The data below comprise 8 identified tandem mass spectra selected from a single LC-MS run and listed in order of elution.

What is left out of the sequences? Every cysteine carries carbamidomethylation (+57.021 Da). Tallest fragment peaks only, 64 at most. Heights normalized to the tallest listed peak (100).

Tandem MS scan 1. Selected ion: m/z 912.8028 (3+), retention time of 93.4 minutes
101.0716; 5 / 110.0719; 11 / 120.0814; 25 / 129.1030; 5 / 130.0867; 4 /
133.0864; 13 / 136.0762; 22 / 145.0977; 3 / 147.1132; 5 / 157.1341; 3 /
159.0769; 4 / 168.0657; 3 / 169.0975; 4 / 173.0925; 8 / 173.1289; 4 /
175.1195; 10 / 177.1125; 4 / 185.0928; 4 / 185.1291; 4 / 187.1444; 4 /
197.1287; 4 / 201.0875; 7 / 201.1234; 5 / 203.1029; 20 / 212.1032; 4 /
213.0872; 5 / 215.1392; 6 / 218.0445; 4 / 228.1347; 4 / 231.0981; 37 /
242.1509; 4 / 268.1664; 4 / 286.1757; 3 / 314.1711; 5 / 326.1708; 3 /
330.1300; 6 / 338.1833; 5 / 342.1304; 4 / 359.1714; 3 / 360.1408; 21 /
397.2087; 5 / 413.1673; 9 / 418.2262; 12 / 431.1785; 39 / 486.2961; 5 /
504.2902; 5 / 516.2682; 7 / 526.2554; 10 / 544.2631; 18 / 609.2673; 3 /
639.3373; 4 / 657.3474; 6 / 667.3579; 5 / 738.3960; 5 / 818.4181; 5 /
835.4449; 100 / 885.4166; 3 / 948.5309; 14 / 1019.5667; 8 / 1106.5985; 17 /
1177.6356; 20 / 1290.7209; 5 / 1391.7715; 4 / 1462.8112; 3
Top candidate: TEEAIIYSYGFATIASAIPAYSK(+114.04)R, 0.99
Intensity explained: 83% | Bond coverage: 17 of 23 | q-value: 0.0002
Matched peaks: 835.44 = y6; 431.18 = b4; 231.10 = b2; 120.08 = imm F; 136.08 = imm Y; 360.14 = b3; 203.10 = a2; 1177.64 = y10; 544.26 = b5; 1106.60 = y9; 948.53 = y7; 418.23 = y6^2+; 175.12 = y1; 526.26 = b5-18; 413.17 = b4-18; 1019.57 = y8; 173.09 = int(AT); 516.27 = a5; 201.09 = int(EA); 657.35 = b6; 215.14 = int(TI); 330.13 = int(EEA); 314.17 = int(EAI); 213.09 = b2-18; 818.42 = y6-17; 667.36 = y4; 504.29 = y3; 1290.72 = y11; 738.40 = y5; 342.13 = b3-18; 1391.77 = y12; 187.14 = int(TI-28); 169.10 = int(PA); 268.17 = int(ATI-18); 639.34 = b6-18; 185.13 = int(AI); 197.13 = int(TI-18); 159.08 = int(AS); 157.13 = int(AI-28); 145.10 = int(AT-28); 1462.81 = y13; 286.18 = int(ATI)

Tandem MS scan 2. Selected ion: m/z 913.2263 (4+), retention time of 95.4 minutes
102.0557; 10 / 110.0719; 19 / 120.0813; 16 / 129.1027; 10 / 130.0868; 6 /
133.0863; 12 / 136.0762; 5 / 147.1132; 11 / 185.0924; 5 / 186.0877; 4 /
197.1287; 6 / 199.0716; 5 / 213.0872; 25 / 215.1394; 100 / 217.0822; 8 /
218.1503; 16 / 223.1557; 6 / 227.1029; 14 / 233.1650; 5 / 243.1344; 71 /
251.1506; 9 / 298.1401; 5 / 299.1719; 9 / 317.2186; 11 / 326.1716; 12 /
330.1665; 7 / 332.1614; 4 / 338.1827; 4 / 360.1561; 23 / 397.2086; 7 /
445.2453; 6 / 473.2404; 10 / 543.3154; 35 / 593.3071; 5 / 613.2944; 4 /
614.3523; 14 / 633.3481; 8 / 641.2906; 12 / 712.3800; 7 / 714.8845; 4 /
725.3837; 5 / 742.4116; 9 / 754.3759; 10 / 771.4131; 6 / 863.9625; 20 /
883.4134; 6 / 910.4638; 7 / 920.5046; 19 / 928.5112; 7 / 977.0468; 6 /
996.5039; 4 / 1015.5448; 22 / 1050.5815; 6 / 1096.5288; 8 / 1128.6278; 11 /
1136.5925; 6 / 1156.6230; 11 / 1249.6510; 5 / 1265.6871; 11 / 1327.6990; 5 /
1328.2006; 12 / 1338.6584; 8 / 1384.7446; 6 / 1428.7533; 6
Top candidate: IESESTVHIGVGEPDFILGQLYHLSSVQAPEVAK, 0.99
Intensity explained: 87% | Bond coverage: 21 of 33 | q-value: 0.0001
Matched peaks: 215.14 = a2; 243.13 = b2; 543.32 = y5; 213.09 = int(PD); 360.16 = int(PDF); 1015.54 = y10; 863.96 = y16^2+; 920.50 = y17^2+; 110.07 = imm H; 120.08 = imm F; 218.15 = y2; 227.10 = int(EP); 614.35 = y6; 326.17 = int(PEV); 1328.20 = y25^2+ M+1; 1128.63 = y11; 1156.62 = y21^2+; 317.22 = y3; 147.11 = y1; 1265.69 = y12; 102.06 = imm E; 129.10 = y1-18; 473.24 = int(PDFI); 742.41 = y7; 251.15 = int(HI); 299.17 = int(LGQ); 1338.66 = b13; 217.08 = int(ES); 633.35 = y12^2+; 928.51 = y9; 397.21 = int(APEV); 330.17 = b3; 1136.59 = y32^3+; 977.05 = y18^2+; 1050.58 = y19^2+; 223.16 = int(HI-28); 883.41 = b8; 1428.75 = y13; 130.09 = y1-17; 1327.70 = y25^2+; 298.14 = int(APE); 199.07 = int(ES-18); 136.08 = imm Y; 1249.65 = y23^2+; 725.38 = y7-17; 185.09 = int(PD-28); 996.50 = b9; 186.09 = int(GQ); 338.18 = int(TVH); 714.88 = y13^2+

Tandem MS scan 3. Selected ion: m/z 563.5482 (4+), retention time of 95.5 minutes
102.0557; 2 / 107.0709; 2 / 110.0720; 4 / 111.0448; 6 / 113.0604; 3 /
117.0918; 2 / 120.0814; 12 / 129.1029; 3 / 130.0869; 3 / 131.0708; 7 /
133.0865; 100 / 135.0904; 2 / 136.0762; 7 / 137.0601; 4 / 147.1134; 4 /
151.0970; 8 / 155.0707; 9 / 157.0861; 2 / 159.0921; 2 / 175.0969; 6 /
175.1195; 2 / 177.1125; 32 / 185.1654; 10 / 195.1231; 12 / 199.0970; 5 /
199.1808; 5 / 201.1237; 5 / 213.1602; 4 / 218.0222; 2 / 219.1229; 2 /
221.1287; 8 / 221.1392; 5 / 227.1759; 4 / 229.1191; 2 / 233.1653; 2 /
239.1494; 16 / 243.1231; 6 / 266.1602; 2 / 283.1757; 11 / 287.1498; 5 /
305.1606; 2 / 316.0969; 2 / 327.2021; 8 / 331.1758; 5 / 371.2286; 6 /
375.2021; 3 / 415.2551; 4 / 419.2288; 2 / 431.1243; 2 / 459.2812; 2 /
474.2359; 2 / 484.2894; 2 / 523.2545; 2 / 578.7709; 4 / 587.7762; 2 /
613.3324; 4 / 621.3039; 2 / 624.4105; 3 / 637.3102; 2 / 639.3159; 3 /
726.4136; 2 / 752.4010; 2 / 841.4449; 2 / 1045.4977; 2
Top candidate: IGYFSALILVEGM(+15.99)DIESLHK, 0.90
Intensity explained: 17% | Bond coverage: 10 of 19 | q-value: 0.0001
Matched peaks: 120.08 = imm F; 136.08 = imm Y; 110.07 = imm H; 613.33 = y5; 147.11 = y1; 578.77 = y10-18^2+; 129.10 = y1-18; 639.32 = b6; 130.09 = y1-17; 1045.50 = y9; 523.25 = y9^2+; 484.29 = y4; 752.40 = b7; 587.78 = y10^2+; 637.31 = y11^2+; 841.44 = y7; 102.06 = imm E; 266.16 = y2-18; 621.30 = b6-18; 726.41 = y6

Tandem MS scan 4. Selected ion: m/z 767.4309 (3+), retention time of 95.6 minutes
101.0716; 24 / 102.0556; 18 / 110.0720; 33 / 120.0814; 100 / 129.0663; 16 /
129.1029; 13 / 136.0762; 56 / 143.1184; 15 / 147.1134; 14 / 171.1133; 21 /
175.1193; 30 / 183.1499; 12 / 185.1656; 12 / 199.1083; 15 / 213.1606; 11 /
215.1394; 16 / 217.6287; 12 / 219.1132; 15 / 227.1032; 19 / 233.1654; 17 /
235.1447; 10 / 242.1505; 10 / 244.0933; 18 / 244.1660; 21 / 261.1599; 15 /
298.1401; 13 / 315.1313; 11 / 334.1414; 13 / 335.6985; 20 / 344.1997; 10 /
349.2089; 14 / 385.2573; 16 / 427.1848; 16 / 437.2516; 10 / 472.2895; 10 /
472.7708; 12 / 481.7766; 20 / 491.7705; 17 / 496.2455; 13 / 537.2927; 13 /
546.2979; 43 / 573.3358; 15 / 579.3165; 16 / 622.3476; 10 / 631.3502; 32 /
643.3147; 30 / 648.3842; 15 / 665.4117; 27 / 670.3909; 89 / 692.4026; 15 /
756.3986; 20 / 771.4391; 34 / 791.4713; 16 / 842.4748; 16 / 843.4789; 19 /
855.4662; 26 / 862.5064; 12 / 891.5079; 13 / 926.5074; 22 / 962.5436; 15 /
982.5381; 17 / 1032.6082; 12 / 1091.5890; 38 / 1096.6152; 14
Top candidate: QGLRPIPEAEIGLAVIFM(+15.99)TTK, 0.99
Intensity explained: 51% | Bond coverage: 13 of 20 | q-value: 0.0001
Matched peaks: 120.08 = imm F; 546.30 = b10^2+; 1091.59 = b10; 631.35 = b12^2+; 643.31 = y5; 665.41 = b6; 855.47 = y7; 101.07 = a1; 926.51 = y8; 756.40 = y6; 481.78 = b9^2+; 102.06 = imm E; 579.32 = y5-64; 427.18 = int(PEAE); 791.47 = y7-64; 692.40 = y6-64; 648.38 = b6-17; 962.54 = b9; 349.21 = y3; 1096.62 = y10; 147.11 = y1; 891.51 = b8; 129.10 = y1-18; 496.25 = y4; 537.29 = b10-18^2+; 298.14 = int(PEA); 862.51 = y8-64; 1032.61 = y10-64; 472.77 = b9-18^2+; 622.35 = b12-18^2+; 242.15 = int(GLA); 437.25 = b8-18^2+
Likely also present: GAGSYTIMVLFADQATPTSPIR, 3+, precursor 766.06. Ions: 129.07 = b2; 175.12 = y1; 385.26 = y3; 472.29 = y4; 573.34 = y5; 670.39 = y6; 771.44 = y7; 842.47 = y8

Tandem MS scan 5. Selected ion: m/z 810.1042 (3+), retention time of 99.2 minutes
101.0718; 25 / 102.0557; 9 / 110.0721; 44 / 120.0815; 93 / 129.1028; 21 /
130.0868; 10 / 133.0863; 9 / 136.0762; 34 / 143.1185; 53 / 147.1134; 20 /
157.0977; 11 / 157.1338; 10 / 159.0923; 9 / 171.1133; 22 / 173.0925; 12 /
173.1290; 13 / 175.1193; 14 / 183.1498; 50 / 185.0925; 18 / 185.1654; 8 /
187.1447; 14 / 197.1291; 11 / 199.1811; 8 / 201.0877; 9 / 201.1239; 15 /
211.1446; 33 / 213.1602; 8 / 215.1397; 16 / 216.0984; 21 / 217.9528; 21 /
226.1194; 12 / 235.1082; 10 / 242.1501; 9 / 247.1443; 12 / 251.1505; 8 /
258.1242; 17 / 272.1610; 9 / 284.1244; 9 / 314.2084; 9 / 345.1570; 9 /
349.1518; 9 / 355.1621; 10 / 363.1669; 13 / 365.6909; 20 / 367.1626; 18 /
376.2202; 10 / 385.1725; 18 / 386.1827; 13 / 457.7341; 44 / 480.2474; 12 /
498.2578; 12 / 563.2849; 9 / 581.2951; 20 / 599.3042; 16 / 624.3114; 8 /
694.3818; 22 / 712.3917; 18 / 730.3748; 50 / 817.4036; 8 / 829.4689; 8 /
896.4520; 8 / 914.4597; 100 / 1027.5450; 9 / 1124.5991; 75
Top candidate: EATTLTIVFSQLPLPSPQETQK, 0.90
Intensity explained: 69% | Bond coverage: 9 of 21 | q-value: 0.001
Matched peaks: 914.46 = y8; 120.08 = imm F; 1124.60 = y10; 730.37 = y6; 183.15 = int(LP-28); 457.73 = y8^2+; 211.14 = int(LP); 101.07 = imm Q; 216.10 = int(SQ); 129.10 = y1-18; 147.11 = y1; 365.69 = y6^2+; 185.09 = int(PS); 712.39 = b7-18; 385.17 = b4-18; 215.14 = int(TL); 599.30 = b6-18; 187.14 = int(TL-28); 363.17 = int(FSQ); 173.09 = a2; 226.12 = int(PQ); 247.14 = int(VF); 498.26 = b5-18; 157.10 = int(PS-28); 197.13 = int(TL-18); 235.11 = int(FS); 130.09 = y1-17; 355.16 = int(PQE); 376.22 = y3; 345.16 = int(FSQ-18); 284.12 = b3-18; 1027.55 = y9; 201.09 = b2; 314.21 = int(TIV); 102.06 = a1; 242.15 = int(QL); 213.16 = int(IV); 896.45 = y8-18; 829.47 = b8; 185.17 = int(IV-28); 817.40 = y7

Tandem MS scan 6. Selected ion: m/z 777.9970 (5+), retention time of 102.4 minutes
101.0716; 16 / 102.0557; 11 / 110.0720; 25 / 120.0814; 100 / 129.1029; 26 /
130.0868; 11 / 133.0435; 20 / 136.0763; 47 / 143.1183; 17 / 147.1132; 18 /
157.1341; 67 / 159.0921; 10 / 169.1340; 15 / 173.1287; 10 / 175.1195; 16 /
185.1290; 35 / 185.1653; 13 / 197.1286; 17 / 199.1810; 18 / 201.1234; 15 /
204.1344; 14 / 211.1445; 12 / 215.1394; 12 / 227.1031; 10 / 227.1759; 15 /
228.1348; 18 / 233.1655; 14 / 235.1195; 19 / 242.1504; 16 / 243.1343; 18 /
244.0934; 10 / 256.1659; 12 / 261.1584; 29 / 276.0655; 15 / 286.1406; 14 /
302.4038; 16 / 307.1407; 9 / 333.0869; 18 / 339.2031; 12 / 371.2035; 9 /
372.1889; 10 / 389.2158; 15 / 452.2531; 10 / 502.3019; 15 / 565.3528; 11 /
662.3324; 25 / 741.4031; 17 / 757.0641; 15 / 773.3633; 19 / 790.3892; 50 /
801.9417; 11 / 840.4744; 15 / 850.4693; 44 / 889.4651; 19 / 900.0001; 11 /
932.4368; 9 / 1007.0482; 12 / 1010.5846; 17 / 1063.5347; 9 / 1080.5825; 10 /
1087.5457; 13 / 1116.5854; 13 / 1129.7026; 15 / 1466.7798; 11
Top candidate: ALTGSEDYLLLACDGFFDVVPHQEVVGLVQSHLTR, 0.90
Intensity explained: 45% | Bond coverage: 11 of 34 | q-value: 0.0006
Matched peaks: 120.08 = imm F; 157.13 = a2; 136.08 = imm Y; 850.47 = y15^2+; 185.13 = b2; 110.07 = imm H; 133.04 = imm C(cam); 333.09 = int(CDG); 741.40 = y6; 1010.58 = y9; 101.07 = imm Q; 175.12 = y1; 840.47 = y7; 1007.05 = y18^2+; 256.17 = int(VVG); 900.00 = y16^2+; 102.06 = imm E; 801.94 = y14^2+; 1080.58 = y19^2+; 371.20 = y6^2+; 1063.53 = b10; 932.44 = b9-18

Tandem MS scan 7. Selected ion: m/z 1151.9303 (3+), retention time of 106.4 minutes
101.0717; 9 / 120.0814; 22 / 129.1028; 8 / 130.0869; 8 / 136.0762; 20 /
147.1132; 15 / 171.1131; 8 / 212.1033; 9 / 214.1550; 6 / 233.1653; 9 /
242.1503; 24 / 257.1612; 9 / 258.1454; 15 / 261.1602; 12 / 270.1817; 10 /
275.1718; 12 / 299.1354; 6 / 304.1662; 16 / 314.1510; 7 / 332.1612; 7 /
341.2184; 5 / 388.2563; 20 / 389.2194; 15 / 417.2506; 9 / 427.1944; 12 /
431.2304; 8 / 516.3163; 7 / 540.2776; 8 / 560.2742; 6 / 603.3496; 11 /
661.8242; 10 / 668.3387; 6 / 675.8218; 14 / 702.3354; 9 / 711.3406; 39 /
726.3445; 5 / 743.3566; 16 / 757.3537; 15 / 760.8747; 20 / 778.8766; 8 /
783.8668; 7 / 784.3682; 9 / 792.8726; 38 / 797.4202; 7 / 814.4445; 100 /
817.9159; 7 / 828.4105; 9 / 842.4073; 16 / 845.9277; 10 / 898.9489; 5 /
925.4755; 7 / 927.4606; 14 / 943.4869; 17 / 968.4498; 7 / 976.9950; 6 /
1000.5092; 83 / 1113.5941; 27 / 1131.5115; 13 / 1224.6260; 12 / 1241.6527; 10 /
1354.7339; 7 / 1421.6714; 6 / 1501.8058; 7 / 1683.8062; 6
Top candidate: YPSFVEAAHEPDGLAVLGVFLQIGEPNSQLQK, 0.99
Intensity explained: 82% | Bond coverage: 18 of 31 | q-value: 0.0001
Matched peaks: 814.44 = y7; 1000.51 = y9; 792.87 = b15^2+; 1113.59 = y10; 242.15 = int(LQ); 120.08 = imm F; 388.26 = y3; 136.08 = imm Y; 943.49 = y8; 842.41 = b16^2+; 304.17 = int(GVF); 757.35 = b14^2+; 258.15 = y2-17; 147.11 = y1; 389.22 = int(FLQ); 927.46 = b18^2+; 1131.51 = b10; 1224.63 = y11-17; 275.17 = y2; 261.16 = int(FL); 427.19 = int(PNSQ); 603.35 = y5; 270.18 = int(VLG); 1241.65 = y11; 257.16 = y2-18; 417.25 = int(LGVF); 233.17 = int(FL-28); 212.10 = int(PN); 784.37 = b15-18^2+ M+1; 101.07 = imm Q; 540.28 = int(PNSQL); 171.11 = int(GL); 431.23 = int(PSFV); 130.09 = y1-17; 129.10 = y1-18; 1354.73 = y12; 925.48 = y8-18; 1501.81 = y13; 314.15 = int(PSF-18); 783.87 = b15-18^2+; 797.42 = y7-17; 516.32 = y4; 332.16 = int(PSF); 668.34 = int(PNSQLQ); 977.00 = b19^2+; 560.27 = int(PSFVE); 299.14 = int(PNS); 214.16 = int(LQ-28); 1683.81 = b16; 898.95 = b17^2+; 341.22 = int(GLAV)

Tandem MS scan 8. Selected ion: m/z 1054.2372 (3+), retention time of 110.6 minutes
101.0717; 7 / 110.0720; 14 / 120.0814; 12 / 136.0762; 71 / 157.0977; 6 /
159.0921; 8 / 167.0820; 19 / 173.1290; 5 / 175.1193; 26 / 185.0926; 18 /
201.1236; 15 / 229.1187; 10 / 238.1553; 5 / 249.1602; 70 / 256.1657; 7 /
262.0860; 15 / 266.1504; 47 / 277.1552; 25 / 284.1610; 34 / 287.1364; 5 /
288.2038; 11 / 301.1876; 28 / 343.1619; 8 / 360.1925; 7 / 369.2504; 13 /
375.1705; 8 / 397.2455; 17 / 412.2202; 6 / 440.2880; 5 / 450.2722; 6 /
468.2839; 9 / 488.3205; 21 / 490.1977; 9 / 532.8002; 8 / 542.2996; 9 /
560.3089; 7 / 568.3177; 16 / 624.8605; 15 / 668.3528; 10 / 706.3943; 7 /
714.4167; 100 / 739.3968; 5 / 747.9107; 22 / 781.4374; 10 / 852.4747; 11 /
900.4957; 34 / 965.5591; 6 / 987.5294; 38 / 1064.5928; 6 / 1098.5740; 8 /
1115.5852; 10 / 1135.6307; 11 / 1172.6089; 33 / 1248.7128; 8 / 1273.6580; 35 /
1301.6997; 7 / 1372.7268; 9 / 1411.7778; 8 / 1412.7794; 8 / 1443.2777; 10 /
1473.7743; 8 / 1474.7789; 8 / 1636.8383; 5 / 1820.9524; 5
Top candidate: YLPSVIAGAAFHLALYTVTGQSWPESLIR, 0.99
Intensity explained: 73% | Bond coverage: 16 of 28 | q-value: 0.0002
Matched peaks: 714.42 = y6; 136.08 = imm Y; 249.16 = a2; 266.15 = int(PSV-18); 987.53 = y8; 1273.66 = y11; 284.16 = int(PSV); 900.50 = y7; 1172.61 = y10; 175.12 = y1; 277.16 = b2; 488.32 = y4; 167.08 = int(PS-18); 185.09 = int(PS); 397.25 = int(LPSV); 201.12 = int(TV); 110.07 = imm H; 120.08 = imm F; 288.20 = y2; 1115.59 = y9; 542.30 = b5-18; 468.28 = int(PSVIA); 1372.73 = y12; 1412.78 = b14 M+1; 1411.78 = b14; 159.09 = imm W; 1474.78 = y13 M+1; 1473.77 = y13; 706.39 = b14^2+; 560.31 = b5; 101.07 = imm Q; 157.10 = int(PS-28); 1636.84 = y14; 287.14 = int(TGQ); 173.13 = int(TV-28); 1820.95 = y16

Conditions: Biological source: Homo sapiens. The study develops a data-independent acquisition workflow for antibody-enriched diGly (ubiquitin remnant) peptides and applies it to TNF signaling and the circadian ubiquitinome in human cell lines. Conditions of this sample: strain: U2OS; material: cells; treatment: MG132 (proteasome inhibitor); dose: 10 µM; time: 4 h; medium: DMEM with 10% fetal bovine serum; extract: diGly (K-ε-GG) antibody enrichment; fraction: pool P1. For digestion, trypsin was used. Run on Q Exactive, fragmented with HCD.